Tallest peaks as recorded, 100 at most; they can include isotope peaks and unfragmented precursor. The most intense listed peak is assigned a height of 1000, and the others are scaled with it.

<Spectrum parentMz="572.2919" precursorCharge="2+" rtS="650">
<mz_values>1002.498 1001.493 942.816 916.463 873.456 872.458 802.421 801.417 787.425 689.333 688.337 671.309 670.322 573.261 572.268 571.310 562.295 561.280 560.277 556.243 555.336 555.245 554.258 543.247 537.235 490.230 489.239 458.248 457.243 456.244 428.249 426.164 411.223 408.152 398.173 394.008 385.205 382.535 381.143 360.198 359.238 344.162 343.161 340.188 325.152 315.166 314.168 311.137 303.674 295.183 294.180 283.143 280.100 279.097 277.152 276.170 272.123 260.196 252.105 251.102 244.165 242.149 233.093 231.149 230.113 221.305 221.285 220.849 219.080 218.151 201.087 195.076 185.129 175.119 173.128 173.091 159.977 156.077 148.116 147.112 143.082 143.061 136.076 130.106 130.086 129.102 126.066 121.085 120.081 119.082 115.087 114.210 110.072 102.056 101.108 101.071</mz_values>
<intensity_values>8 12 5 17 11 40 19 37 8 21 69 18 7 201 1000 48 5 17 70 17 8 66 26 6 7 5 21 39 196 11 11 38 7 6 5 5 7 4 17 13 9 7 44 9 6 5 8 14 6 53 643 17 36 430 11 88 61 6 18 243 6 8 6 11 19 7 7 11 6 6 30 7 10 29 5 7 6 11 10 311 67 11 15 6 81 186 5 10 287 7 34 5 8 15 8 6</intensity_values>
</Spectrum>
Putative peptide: AAEALQAEANR (0.99)
PTMs: none
Chemical formula: C46H78N16O18
Monoisotopic mass: 1142.5680 Da
Precursor error: +1.1 ppm
Cleavages seen: 8 of 10
Precursor neutral mass: 1142.569 Da
Order taken from the database: A9-N10
Assignments: 175.119 (y1+) | 360.198 (y3+) | 489.239 (y4+) | 560.277 (y5+) | 688.337 (y6+) | 801.417 (y7+) | 872.458 (y8+) | 1001.493 (y9+) | 143.082 (b2+) | 272.123 (b3+) | 343.161 (b4+) | 456.244 (b5+) | 543.247 (y5-NH3+) | 670.322 (y6-H2O+) | 671.309 (y6-NH3+) | 325.152 (b4-H2O+) | 115.087 (a2+) | 315.166 (a4+) | 428.249 (a5+) | 101.071 (Q immonium) | 102.056 (E immonium) | 344.162 (b4+ isotope) | 561.280 (y5+ isotope) | 802.421 (y7+ isotope) | 873.456 (y8+ isotope) | 1002.498 (y9+ isotope)

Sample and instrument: Sample: Arabidopsis thaliana. Experimental condition: material: anthers; time: flower stage 12-15; genotype: QQS overexpression (35S:QQS-Flag); extract: anti-FLAG immunoprecipitation. Protease: trypsin. MS instrument: LTQ | fragmentation: HCD.